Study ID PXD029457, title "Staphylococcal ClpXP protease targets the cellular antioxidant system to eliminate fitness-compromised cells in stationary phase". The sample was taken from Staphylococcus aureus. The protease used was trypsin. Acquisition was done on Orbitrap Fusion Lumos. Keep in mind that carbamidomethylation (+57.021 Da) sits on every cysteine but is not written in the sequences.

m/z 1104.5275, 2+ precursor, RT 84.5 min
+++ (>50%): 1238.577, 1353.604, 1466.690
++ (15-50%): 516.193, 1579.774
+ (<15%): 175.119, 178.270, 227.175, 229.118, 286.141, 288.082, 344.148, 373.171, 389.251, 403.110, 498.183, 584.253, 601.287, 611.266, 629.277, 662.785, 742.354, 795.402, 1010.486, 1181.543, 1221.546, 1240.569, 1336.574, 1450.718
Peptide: LDDGDILIDGGNTNYQDTIR (prob. 99%)
Calculated mass: 2207.0342 Da
Bond coverage: 12 of 19
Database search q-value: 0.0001
Protein: 6-phosphogluconate dehydrogenase, decarboxylating (gnd, Q931R3)
Organism: Staphylococcus aureus
Peptide ends: one end was not made by the enzyme
Residues whose order the peaks leave open: L1-D2, G4-D5, G11-N12, T13-N14, Y15-D17, T18-I19
Ions assigned:
1353.604 y12
1466.690 y13
1238.577 y11
1579.774 y14
516.193 b5
629.277 b6
403.110 int. DDGD
288.082 int. DDG
1181.543 y10
389.251 y3
1336.574 y12-17
601.287 a6
498.183 b5-18
1221.546 y11-17
1010.486 y8
286.141 int. GDI
742.354 b7
795.402 y6
229.118 b2
611.266 b6-18
344.148 b3
227.175 int. IL
175.119 y1